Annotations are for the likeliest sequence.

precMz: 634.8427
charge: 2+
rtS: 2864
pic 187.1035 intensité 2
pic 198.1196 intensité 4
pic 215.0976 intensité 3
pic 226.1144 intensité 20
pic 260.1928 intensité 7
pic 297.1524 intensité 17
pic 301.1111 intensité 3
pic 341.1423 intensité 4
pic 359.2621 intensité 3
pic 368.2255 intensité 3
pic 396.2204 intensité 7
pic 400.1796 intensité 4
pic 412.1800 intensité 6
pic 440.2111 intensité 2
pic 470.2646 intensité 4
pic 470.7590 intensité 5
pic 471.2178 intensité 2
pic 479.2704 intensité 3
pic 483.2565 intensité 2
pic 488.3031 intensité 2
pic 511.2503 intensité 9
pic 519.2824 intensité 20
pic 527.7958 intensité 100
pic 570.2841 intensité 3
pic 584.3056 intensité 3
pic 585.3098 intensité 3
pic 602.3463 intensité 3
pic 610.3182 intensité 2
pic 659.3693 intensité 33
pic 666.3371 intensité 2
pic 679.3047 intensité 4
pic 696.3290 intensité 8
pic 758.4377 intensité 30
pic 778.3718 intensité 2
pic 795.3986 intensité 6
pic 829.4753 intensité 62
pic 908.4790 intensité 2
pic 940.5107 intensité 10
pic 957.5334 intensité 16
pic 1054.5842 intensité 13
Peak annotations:
260.1928  y2
359.2621  y3
488.3031  y4
602.3463  y5
659.3693  y6
758.4377  y7
829.4753  y8
957.5334  y9
479.2704  y9^2
1054.5842  y10
527.7958  y10^2
585.3098  y11^2
440.2111  b4
511.2503  b5
610.3182  b6
940.5107  y9-NH3
470.2646  y9-H2O^2
470.7590  y9-NH3^2
519.2824  y10-NH3^2
483.2565  a5
297.1524  int. PQA
301.1111  int. GNE
341.1423  int. DPQ
396.2204  int. PQAV
400.1796  int. VGNE
412.1800  int. DPQA
Peptide call: VDPQAVGNEVLK
Probability: 0.99
Formula: C55H93N15O19 | Mass error: -5.0 ppm | Intensity explained: 85% | Bond coverage: 10 of 11 | Source protein: Internal virion protein (gp36, A9J7C3) | Position in protein: 691-702 | Precursor neutral mass: 1267.671 Da

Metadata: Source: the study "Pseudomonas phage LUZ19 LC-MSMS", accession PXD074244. Organism of origin: Pseudomonas phage LUZ19. SDT buffer lysis (SDS, DTT, 95°C), FASP trypsin digestion; nanoLC on Acclaim PepMap C18 (100 min gradient) with Impact II QTOF, CaptiveSpray nanoBooster, data-dependent CID MS/MS. Digestion of the proteins employed trypsin. The spectra were recorded on impact II.